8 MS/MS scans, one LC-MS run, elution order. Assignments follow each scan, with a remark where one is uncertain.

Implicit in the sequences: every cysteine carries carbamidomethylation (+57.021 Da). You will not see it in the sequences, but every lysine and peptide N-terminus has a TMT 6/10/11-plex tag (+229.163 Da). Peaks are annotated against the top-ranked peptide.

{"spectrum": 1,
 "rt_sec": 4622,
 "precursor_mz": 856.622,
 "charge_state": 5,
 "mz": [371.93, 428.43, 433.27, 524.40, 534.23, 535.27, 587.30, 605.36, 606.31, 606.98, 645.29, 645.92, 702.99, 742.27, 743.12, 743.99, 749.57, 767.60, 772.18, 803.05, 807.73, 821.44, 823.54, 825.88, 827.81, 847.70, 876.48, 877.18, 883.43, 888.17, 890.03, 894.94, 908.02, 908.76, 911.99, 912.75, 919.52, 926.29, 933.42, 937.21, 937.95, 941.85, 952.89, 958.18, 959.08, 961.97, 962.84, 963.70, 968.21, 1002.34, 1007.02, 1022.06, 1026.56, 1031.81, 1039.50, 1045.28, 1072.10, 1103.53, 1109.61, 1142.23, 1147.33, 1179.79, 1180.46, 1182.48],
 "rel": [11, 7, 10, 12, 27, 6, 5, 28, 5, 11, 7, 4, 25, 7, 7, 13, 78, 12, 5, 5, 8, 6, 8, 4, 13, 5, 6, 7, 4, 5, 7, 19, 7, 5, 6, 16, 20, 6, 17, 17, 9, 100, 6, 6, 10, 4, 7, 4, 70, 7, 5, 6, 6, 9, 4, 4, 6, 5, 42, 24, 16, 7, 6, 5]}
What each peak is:
ion	m/z
y2 +GK	433.27
y3 +T	534.23
y4 +A	605.36
y5 +H	742.27
y5^2+	371.93
y14^2+	1031.81
y16^3+ +PS	749.57
y21^3+	959.08
b5^2+	524.40
b8^2+ +EID	702.99
b9^2+ +E	767.60
b12^2+ +FAN	933.42
b23^3+	1142.23
y4-18	587.30
b13-98^2+	968.21
y3 isotope	535.27
y4 isotope	606.31
Proposed peptide: TPFKDEIDEFANS[Phospho]PSEDKEESMEIHATGK selected as M+1 (55%); TPFKDEIDEFANSPSEDKEES[Phospho]MEIHATGK selected as M+1 (25%); TPFKDEIDEFANSPS[Phospho]EDKEESMEIHATGK selected as M+1 (10%)
Organism: Homo sapiens

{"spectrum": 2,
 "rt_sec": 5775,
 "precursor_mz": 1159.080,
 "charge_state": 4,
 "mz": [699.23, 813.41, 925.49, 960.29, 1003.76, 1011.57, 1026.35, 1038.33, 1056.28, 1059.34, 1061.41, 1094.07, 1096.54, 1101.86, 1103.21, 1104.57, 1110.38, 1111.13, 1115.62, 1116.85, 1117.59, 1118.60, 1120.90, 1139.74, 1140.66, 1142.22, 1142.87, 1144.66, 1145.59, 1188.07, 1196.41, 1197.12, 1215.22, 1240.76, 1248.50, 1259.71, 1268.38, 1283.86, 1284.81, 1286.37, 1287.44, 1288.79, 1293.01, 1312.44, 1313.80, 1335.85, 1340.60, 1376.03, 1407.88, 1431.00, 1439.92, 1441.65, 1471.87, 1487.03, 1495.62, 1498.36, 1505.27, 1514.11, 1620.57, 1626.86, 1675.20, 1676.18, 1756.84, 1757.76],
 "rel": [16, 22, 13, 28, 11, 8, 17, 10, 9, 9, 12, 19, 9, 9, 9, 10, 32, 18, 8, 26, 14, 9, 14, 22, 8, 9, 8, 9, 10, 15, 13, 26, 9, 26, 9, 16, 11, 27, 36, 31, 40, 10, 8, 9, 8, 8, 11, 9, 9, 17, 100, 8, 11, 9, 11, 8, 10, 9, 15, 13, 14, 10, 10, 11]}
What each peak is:
ion	m/z
y5	813.41
y20^2+	1197.12
y22^2+ +SS	1283.86
y23^2+ +L	1340.60
y26^2+ +MPT	1505.27
y26^3+	1003.76
y29^3+ +PIE	1116.85
b12	1495.62
b11-98	1284.81
b20-98^2+	1115.62
Proposed peptide: SSS[Phospho]PTSSLTQPIEMPTLSSSPTEERPTVGPGQQDNPLLK selected as M+1 (30%); SSSPTSS[Phospho]LTQPIEMPTLSSSPTEERPTVGPGQQDNPLLK selected as M+1 (5%); SSSPTS[Phospho]SLTQPIEMPTLSSSPTEERPTVGPGQQDNPLLK selected as M+1 (5%); SS[Phospho]SPTSSLTQPIEMPTLSSSPTEERPTVGPGQQDNPLLK selected as M+1 (5%)

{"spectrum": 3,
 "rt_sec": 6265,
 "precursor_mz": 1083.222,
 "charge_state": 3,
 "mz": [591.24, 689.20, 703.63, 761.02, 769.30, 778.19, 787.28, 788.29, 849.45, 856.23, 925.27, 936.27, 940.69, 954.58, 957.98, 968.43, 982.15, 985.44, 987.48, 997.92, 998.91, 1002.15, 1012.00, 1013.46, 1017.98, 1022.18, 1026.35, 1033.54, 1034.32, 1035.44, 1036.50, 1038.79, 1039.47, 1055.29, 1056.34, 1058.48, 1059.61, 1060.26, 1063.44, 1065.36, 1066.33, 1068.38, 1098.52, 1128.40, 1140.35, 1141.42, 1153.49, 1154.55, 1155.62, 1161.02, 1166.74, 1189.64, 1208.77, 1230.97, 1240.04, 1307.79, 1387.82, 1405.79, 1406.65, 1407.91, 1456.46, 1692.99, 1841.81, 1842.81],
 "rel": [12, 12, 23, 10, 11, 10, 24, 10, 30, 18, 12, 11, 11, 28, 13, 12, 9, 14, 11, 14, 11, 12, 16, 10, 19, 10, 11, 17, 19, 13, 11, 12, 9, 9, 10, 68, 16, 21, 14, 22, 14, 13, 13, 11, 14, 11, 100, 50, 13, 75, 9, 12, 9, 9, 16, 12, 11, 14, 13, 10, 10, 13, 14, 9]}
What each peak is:
ion	m/z
y3 +SQK	591.24
y5 +PV	787.28
y6 +S[Phospho]	954.58
y10	1405.79
y11^2+ +D	761.02
y20^2+	1240.04
b5	769.30
b9	1153.49
b15	1841.81
y7-17	1065.36
y10-98	1307.79
y18-98^2+	1098.52
b6 or y6-98	856.23
b17^2+ or a8	1026.35
y5 isotope	788.29
y7-17 isotope	1066.33
b9 isotope	1154.55
y10 isotope	1406.65
b15 isotope	1842.81
Proposed peptide: DPLTLSPTVPETDMDPLLQS[Phospho]PVSQK selected as M+1 (70%); DPLTLSPTVPETDMDPLLQ[Deamidated]S[Phospho]PVSQK (15%)
Organism: Homo sapiens

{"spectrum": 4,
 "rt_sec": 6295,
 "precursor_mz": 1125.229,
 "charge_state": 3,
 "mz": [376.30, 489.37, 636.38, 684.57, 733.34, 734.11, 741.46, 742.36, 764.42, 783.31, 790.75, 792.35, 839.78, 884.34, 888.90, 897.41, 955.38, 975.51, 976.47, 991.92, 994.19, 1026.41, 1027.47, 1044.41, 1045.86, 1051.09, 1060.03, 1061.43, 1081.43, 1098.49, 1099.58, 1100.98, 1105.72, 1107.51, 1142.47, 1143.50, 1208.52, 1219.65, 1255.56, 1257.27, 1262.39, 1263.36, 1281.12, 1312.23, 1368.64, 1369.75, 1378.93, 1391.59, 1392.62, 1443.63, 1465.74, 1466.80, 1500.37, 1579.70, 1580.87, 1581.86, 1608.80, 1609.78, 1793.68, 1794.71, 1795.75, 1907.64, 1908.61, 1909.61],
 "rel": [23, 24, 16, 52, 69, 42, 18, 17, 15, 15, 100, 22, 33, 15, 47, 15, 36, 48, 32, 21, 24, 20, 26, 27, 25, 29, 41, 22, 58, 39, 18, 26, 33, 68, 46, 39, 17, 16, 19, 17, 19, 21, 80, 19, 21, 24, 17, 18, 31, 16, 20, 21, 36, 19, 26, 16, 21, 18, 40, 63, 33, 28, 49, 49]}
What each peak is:
ion	m/z
y1 +K	376.30
y2 +L	489.37
y3 +F	636.38
y4 +Q	764.42
y6 +PN	975.51
y7 +S[Phospho]	1142.47
y8 +L	1255.56
y9 +I	1368.64
y10 +P	1465.74
y10^2+	733.34
y11 +N[Deamidated]	1580.87
y11^2+	790.75
y13^2+ +SV	884.34
y15^2+ +SE	991.92
b5	792.35
b9	1262.39
b10 +E	1391.59
b14	1793.68
b14^2+	897.41
b15 +N[Deamidated]	1908.61
b15^2+	955.38
b17^2+ +PI	1060.03
b22^2+	1369.75
b23^2+ +F	1443.63
y7-98	1044.41
b17-18^2+	1051.09
b18-18^2+	1107.51
y10-98^2+ or y9^2+	684.57
y6 isotope	976.47
y7 isotope	1143.50
y11 isotope	1581.86
b15 isotope	1909.61
Proposed peptide: DNYGLNQDLESESVN[Deamidated]PILS[Phospho]PNQFLK (35%); DNYGLN[Deamidated]QDLESESVNPILS[Phospho]PNQFLK (25%); DNYGLNQDLESESVNPILS[Phospho]PNQFLK selected as M+1 (15%); DNYGLNQ[Deamidated]DLESESVNPILS[Phospho]PNQFLK (5%)
Organism: Homo sapiens

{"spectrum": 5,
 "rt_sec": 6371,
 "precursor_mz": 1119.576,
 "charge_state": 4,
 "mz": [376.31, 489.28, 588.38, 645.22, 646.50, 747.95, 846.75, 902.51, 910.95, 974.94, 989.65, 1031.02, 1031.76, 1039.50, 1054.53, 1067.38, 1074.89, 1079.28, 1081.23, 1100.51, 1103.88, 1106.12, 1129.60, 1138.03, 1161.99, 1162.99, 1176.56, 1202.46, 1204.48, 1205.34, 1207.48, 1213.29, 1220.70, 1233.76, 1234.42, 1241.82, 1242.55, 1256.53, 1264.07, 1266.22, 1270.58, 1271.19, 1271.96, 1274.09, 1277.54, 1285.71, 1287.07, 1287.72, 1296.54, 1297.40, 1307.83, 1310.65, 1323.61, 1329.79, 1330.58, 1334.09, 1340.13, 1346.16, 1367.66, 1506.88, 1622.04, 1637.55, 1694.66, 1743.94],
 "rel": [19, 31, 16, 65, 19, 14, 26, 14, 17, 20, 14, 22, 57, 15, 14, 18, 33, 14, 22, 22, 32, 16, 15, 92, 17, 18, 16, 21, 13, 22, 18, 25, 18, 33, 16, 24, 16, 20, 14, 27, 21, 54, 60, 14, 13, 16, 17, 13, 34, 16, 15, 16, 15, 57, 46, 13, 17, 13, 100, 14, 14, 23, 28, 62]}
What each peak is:
ion	m/z
y1 +K	376.31
y2 +L	489.28
y3 +V	588.38
y4 +G	645.22
y7 +GSI	902.51
y8 +S	989.65
y20^2+	1207.48
y21^2+ +L	1264.07
b12^2+	846.75
b13^2+ +Q	910.95
b14^2+ +Q	974.94
b15^2+ +L	1031.76
b17^2+ +IV	1138.03
b18^2+ +E	1202.46
b19^2+ +Q	1266.22
b20^2+ +Q	1329.79
b25^2+	1637.55
b27-98^2+	1694.66
Proposed peptide: ANS[Phospho]HFIEEQQAQQQLIVEQQDEQLELVSGSIGVLK selected as M+1 (70%); AN[Deamidated]S[Phospho]HFIEEQQAQQQLIVEQQDEQLELVSGSIGVLK (10%)

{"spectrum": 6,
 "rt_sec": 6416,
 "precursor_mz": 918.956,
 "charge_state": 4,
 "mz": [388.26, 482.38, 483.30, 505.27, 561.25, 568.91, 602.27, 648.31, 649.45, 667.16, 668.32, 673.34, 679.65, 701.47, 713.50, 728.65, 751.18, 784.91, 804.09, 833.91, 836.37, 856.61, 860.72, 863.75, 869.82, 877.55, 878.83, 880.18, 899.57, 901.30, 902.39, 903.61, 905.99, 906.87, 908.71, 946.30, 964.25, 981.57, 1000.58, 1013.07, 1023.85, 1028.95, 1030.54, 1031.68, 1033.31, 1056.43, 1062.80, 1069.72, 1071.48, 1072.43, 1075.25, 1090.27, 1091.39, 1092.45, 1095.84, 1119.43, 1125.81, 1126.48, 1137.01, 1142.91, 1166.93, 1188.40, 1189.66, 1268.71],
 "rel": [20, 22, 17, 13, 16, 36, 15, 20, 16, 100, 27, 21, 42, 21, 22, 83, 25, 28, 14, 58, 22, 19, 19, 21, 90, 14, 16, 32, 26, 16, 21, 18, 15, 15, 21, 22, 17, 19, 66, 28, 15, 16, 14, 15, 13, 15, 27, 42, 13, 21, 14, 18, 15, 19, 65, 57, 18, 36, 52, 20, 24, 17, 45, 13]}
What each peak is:
ion	m/z
y4	388.26
y6 +DV	602.27
y7 +A	673.34
y8 +Y	836.37
y10 +QQ	1092.45
y23^2+	1268.71
b9^2+	568.91
b11^2+ +PV	667.16
b14^2+ +S[Phospho]PD	856.61
b17^2+ +SPE	1013.07
b18^2+ +I	1069.72
b19^2+ +I	1126.48
b12-98^2+	701.47
b16-98^2+	899.57
b17-98^2+ or y9	964.25
Proposed peptide: APDPEGLARPVS[Phospho]PDSPEIISELQQYADVAAAR selected as M+1 (65%); APDPEGLARPVSPDS[Phospho]PEIISELQQYADVAAAR selected as M+1 (20%)
Organism: Homo sapiens

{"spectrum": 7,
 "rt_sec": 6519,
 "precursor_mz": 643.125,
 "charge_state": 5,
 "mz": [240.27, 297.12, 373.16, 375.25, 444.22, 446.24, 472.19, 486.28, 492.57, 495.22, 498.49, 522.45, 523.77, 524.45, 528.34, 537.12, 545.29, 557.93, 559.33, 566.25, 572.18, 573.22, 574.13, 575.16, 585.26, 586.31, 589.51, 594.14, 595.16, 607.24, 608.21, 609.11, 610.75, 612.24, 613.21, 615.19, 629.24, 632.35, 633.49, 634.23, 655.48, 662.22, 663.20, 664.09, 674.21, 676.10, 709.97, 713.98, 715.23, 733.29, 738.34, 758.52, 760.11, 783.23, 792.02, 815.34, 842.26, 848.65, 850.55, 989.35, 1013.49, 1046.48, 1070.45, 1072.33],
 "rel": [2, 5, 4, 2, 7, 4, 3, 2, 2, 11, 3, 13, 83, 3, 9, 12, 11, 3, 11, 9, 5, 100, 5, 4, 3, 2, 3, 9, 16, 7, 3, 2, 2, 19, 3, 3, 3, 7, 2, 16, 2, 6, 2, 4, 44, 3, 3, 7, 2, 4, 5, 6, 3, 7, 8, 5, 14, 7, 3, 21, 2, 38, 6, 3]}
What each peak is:
ion	m/z
y3 +LSR	375.25
y4 +A	446.24
y7 +ASE	733.29
y10^2+ +PEI	537.12
y16^2+	850.55
b13^2+	792.02
b14^2+ +L	848.65
b17^2+ +SQD	1013.49
Proposed peptide: TRSPDVISS[Phospho]ASTALSQDIPEIASEALSR selected as M+1 (20%); TRSPDVIS[Phospho]SASTALSQDIPEIASEALSR selected as M+1 (15%); TRSPDVISSAS[Phospho]TALSQDIPEIASEALSR selected as M+1 (10%); TRSPDVISSAST[Phospho]ALSQDIPEIASEALSR selected as M+1 (5%)

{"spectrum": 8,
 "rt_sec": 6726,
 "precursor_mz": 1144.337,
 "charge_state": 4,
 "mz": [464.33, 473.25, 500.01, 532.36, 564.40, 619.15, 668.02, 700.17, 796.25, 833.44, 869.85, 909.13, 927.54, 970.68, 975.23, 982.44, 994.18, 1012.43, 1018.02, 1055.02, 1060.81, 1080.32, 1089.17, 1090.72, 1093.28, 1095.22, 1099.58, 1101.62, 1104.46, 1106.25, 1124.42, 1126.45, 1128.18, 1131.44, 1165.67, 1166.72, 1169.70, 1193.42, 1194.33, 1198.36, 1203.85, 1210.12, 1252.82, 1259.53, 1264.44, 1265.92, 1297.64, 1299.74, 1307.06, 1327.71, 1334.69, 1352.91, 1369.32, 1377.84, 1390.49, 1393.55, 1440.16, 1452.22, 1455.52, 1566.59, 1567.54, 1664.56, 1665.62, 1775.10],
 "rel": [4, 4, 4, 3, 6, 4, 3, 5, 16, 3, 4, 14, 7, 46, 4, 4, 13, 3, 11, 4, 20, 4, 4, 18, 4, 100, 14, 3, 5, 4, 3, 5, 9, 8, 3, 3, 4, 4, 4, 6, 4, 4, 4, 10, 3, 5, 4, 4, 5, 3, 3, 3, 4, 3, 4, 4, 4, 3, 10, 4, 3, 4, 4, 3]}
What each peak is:
ion	m/z
y2 +PK	473.25
y4 +PK	927.54
y4^2+	464.33
y5^2+ +A	500.01
y6^2+ +E	564.40
y14^2+	975.23
y18^3+	796.25
y21^3+ +PLQ	909.13
y23^3+ +PS	970.68
y24^3+ +A	994.18
y25^3+ +A	1018.02
y26^3+ +E	1060.81
b6	982.44
b9 +S[Phospho]ED	1393.55
b12 +EAA	1664.56
b7-18	1131.44
b12-98	1566.59
b23-98^2+	1369.32
b12-98 isotope	1567.54
b12 isotope	1665.62
Proposed peptide: LLEDS[Phospho]DS[Phospho]EDEAAPSPLQPALRPNPTAILDEAPKPK selected as M+2 (60%); LLEDS[Phospho]DSEDEAAPS[Phospho]PLQPALRPNPTAILDEAPKPK selected as M+2 (15%)

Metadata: The analysed material came from Homo sapiens. Sample details: strain: HEK293T; material: cells; extract: phosphopeptide enrichment (Fe-NTA); fraction: 6. Protease for the digest: trypsin. Instrument used: Orbitrap Fusion Lumos. Fragmentation used: CID. Fragment m/z values are accurate only to about 0.5.